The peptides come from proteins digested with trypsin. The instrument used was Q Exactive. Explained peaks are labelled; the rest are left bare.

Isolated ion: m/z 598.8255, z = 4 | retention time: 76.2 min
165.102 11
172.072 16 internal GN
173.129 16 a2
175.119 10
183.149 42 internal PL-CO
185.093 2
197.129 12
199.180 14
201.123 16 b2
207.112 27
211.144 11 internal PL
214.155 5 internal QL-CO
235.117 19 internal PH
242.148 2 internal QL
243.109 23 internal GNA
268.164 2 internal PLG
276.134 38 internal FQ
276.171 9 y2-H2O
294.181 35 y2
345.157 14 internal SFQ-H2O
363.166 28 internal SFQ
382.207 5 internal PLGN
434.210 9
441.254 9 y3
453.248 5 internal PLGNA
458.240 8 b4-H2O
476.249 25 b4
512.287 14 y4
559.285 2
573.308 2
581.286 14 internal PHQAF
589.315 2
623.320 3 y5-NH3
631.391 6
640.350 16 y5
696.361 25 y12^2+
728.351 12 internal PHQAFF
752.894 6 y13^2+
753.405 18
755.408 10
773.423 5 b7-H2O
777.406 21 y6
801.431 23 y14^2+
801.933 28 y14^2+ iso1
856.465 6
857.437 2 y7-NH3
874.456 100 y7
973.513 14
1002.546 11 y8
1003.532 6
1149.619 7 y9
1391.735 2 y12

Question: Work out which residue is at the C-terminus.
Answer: K = lysine.

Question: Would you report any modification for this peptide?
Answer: No modifications to list.

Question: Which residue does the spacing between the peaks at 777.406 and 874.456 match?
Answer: Gap of 97.050 observed, consistent with residue mass 97.053 for proline (P).

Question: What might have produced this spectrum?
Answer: LSFQLTTPLGNAFKPHQAFFK
Estimated probability: 99%
Other possibilities: n/a

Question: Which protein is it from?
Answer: Dolichyl-diphosphooligosaccharide--protein glycosyltransferase subunit 2 (RPN2, Q93Z16), residues 466 to 486; the same sequence is also encoded elsewhere (other genes: 5).

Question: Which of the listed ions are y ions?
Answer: y2, y3, y4, y5, y6, y7, y8, y9, y12, y13 and y14.

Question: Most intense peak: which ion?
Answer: The peak at m/z 874.456 is the ion y7, which here means the last 7 residues (PHQAFFK), charge 1+.

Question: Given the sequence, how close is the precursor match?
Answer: The theoretical value, m/z 598.8258, yields a relative error of -0.4 ppm.